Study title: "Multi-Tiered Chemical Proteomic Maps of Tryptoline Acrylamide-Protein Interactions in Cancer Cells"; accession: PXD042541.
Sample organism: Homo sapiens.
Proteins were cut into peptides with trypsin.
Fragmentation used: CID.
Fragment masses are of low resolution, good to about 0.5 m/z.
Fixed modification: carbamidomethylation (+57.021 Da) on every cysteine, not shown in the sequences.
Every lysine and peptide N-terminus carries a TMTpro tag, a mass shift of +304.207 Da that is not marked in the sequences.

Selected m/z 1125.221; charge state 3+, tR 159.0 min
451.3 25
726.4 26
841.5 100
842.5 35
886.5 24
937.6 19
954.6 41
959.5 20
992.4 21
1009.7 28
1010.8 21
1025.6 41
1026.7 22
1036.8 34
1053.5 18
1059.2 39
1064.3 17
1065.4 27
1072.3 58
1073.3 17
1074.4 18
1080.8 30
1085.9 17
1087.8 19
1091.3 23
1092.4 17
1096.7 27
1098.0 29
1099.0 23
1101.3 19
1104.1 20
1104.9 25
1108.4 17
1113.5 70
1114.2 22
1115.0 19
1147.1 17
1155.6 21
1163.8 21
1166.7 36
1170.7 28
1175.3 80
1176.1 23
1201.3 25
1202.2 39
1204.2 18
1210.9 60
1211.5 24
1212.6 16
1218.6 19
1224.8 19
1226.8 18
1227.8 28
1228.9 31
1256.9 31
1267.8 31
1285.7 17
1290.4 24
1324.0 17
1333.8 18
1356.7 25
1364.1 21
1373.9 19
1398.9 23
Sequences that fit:
* ATDFFGGILM[Oxidation]NNTTDVEMAAIDCDK	secure
PTMs: oxidation on M10 | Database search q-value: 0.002 | Species: Homo sapiens | Measured neutral mass: 3372.641 Da | Stretches of unproven order: A1-F5, G6-I8, N11-V16, C23-D24
Peak annotations:
841.5  y4
1175.3  b19^2
1113.5  b8
1210.9  b20^2
954.6  y5
1025.6  y6
842.5  y4 iso1
1009.7  b16^2
1227.8  y8
1096.7  y7
726.4  y3
451.3  y1
1356.7  y9
886.5  b5
1026.7  y6 iso1
1373.9  b10
937.6  y5-NH3
1226.8  b9
1074.4  b17^2 or y16^2